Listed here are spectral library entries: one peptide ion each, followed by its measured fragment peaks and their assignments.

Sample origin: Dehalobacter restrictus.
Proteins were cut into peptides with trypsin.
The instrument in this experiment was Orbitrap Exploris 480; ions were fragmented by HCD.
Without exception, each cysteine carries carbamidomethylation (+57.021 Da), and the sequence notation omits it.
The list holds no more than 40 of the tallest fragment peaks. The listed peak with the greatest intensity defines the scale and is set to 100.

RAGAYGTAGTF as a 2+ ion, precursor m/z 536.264
(112.0869,13%) immonium R-NH3
(120.0807,20%) immonium F
(136.0755,10%) immonium Y
(157.1084,13%)
(158.0922,8%)
(166.0862,24%) y1+
(175.1189,100%)
(183.1496,6%)
(201.1237,13%)
(225.1715,12%)
(229.1186,8%)
(249.1237,7%) y2-H2O+
(267.1350,7%) y2+
(273.1198,14%)
(306.1449,16%) y3-H2O+
(330.1656,7%) b7-H2O++
(452.2618,6%)
(469.2873,13%)
(526.8141,77%)
(554.3781,6%)
(576.2897,6%) b6+
(582.3718,19%)
(601.3659,6%)
(649.3500,6%)
(654.2633,7%)
(659.3253,9%) b7-H2O+
(677.3375,16%) b7+
(681.4413,15%)
(720.3771,17%) a8+
(748.3724,15%) b8+
(752.5131,6%)
(777.3973,7%) a9+
(780.5098,10%)
(800.4611,19%)
(805.3958,19%) b9+
(878.5128,6%)
(895.5353,52%)
(906.4416,8%) b10+
(913.5462,27%)
(1010.5995,7%)
Probability: 99%